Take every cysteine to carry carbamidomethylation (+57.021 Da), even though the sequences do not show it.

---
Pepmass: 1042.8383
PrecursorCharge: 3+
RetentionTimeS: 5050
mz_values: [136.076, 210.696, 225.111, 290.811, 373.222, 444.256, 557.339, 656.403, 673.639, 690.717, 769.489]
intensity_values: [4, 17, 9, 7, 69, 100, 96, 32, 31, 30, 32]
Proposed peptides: {"TATFCAGILNNIDYNSNECQALVLAPTR": "60%"}
Identified fragments: 444.256 is y4 | 557.339 is y5 | 373.222 is y3 | 656.403 is y6 | 769.489 is y7 | 136.076 is imm(Y)

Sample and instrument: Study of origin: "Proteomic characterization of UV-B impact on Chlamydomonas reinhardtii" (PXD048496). The sample was taken from Chlamydomonas reinhardtii. Conditions of this sample: material: cells, membrane-enriched pellet; treatment: UV-B; time: 16 h; medium: High Salt Medium. The peptides come from proteins digested with trypsin. For these measurements the instrument was Q Exactive HF.